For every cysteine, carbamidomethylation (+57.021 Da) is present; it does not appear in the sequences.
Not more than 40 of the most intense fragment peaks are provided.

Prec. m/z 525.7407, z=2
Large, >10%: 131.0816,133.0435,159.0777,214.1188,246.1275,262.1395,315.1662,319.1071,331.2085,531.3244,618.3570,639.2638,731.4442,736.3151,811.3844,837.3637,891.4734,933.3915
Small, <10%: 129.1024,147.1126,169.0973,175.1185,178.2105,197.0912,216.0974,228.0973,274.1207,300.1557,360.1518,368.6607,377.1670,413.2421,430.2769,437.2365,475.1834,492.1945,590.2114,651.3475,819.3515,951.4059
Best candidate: VNTPFDDDK
Posterior probability: 99%
PTMs: none | Chemical formula: C45H67N11O18 | Monoisotopic mass: 1049.4666 Da | Explained intensity: 39% | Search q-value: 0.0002 | Neutral mass: 1049.467 Da | Residues whose order the peaks leave open: none
Identified fragments: 129.1024 (y1-H2O), 147.1126 (y1), 197.0912 (b2-NH3), 214.1188 (b2), 262.1395 (y2), 315.1662 (b3), 360.1518 (y6-NH3++), 368.6607 (y6++), 377.1670 (y3), 475.1834 (internal-PFDD), 492.1945 (y4), 590.2114 (internal-PFDDD), 639.2638 (y5), 736.3151 (y6), 819.3515 (y7-H2O), 837.3637 (y7), 933.3915 (y8-H2O), 951.4059 (y8)

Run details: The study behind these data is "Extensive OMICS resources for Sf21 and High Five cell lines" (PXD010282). Species listed for the study: Spodoptera frugiperda and Trichoplusia ni. Digestion enzyme: trypsin. Fragments with a clear isotope pattern were recalculated as singly charged ions.